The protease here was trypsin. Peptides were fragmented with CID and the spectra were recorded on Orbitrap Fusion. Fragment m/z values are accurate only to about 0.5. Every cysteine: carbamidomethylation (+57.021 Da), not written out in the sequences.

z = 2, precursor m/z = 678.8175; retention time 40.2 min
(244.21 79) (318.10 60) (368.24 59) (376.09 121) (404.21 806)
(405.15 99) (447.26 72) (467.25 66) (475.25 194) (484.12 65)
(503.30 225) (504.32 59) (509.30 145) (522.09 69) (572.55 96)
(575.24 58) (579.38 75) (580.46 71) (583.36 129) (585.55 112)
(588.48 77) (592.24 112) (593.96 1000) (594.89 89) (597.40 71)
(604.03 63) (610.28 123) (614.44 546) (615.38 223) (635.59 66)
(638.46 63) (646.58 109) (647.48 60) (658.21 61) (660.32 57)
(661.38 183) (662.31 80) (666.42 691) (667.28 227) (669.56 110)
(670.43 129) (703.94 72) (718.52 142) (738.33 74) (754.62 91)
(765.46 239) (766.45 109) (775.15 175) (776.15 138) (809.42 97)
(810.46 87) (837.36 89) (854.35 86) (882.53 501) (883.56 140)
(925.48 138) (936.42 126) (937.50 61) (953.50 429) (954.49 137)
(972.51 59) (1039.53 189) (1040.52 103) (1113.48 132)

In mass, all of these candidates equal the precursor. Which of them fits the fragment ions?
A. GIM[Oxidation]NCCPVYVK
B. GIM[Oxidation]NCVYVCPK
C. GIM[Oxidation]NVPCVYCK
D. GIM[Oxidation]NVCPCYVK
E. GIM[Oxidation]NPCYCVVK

It is B, GIM[Oxidation]NCVYVCPK. Matches (b and y ions) = 6 for A, 13 for B, 4 for C, 5 for D and 4 for E.

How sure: high, 99%
Fragment matches:
- y9++, 593.96
- y3, 404.21
- y5, 666.42
- b8, 953.50
- y6, 765.46
- y5 M+1, 667.28
- y4, 503.30
- y8, 1039.53
- y7, 925.48
- b8 M+1, 954.49
- b9, 1113.48
- b8-NH3, 936.42
- b5, 592.24
- y6 M+1, 766.45
- y8 M+1, 1040.52
- y3 M+1, 405.15
- b7-NH3, 837.36
- b7, 854.35
- y2, 244.21
- b8-NH3 M+1, 937.50
- b3, 318.10
- y4 M+1, 504.32
- b5-NH3, 575.24